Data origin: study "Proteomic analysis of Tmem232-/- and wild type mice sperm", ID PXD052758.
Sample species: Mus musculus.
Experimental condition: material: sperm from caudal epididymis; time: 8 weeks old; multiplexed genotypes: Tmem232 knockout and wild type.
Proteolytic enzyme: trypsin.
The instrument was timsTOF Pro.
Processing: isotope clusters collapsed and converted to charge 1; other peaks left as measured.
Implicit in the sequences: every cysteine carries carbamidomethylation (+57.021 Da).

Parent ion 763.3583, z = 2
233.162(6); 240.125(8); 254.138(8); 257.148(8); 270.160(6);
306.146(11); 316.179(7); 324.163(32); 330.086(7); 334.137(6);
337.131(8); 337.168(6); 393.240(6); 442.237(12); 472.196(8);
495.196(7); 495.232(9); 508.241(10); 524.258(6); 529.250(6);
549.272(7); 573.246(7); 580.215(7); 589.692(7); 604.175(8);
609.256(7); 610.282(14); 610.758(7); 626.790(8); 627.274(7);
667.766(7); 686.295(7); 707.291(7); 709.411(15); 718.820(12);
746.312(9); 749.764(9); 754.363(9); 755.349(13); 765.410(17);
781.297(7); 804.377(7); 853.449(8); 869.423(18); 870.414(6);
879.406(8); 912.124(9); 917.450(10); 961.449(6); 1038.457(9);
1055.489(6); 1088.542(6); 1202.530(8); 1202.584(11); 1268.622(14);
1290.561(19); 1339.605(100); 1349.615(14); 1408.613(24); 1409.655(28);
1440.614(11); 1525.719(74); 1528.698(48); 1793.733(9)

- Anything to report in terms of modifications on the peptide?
  No, there is none to report.

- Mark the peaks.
  495.23 y4
609.26 y5
869.42 y7
1055.49 y9
1202.53 y10
1339.61 y11
324.16 b3
804.38 b7
917.45 b8
610.28 b11²⁺
1038.46 y9-NH3
754.36 parent-H2O²⁺
334.14 int(FGE)

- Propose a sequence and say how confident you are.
  SVHFGEFLNSTCK
Match confidence: firm
Runners-up: n/a

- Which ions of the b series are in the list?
  b3, b7, b8 and b11.